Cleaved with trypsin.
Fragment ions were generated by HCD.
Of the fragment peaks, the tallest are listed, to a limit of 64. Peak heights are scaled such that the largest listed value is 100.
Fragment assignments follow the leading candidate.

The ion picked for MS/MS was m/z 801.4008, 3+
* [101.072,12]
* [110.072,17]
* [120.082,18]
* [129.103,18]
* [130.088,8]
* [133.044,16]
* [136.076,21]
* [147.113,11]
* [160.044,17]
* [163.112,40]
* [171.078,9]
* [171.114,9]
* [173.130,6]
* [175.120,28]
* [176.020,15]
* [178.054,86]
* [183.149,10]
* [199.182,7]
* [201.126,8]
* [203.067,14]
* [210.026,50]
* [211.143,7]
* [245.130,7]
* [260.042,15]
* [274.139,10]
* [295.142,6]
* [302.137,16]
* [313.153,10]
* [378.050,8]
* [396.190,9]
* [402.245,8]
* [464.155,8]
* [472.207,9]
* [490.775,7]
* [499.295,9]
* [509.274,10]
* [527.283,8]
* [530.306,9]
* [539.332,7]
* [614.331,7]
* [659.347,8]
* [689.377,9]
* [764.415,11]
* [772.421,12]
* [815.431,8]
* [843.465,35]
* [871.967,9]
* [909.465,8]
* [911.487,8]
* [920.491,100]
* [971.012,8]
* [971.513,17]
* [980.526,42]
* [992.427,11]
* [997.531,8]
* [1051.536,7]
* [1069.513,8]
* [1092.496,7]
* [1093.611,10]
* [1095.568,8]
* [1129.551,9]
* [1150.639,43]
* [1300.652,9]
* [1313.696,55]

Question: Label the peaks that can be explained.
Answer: 175.120 (y1), 402.245 (y4), 530.306 (y5), 659.347 (y6), 772.421 (y7), 843.465 (y8), 980.526 (y9), 490.775 (y9++), 1093.611 (y10), 1150.639 (y11), 1313.696 (y12), 764.415 (y14++), 871.967 (y17++), 920.491 (y18++), 971.012 (y19++), 203.067 (b2), 302.137 (b3), 911.487 (y18-H2O++), 274.139 (a3), 171.114 (internal-GL), 313.153 (internal-TPGG), 527.283 (internal-PGGTTI), 101.072 (imm. Q), 110.072 (imm. H), 133.044 (imm. C(cam)), 136.076 (imm. Y), 971.513 (y19++ isotope)

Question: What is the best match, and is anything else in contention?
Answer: SDVC(cam)TPGGTTIYGLHALEQGGLR
Assignment confidence: 99%
Other contenders: -

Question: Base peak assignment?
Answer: m/z 920.491: y18++, the last 18 residues (PGGTTIYGLHALEQGGLR), charge 2+.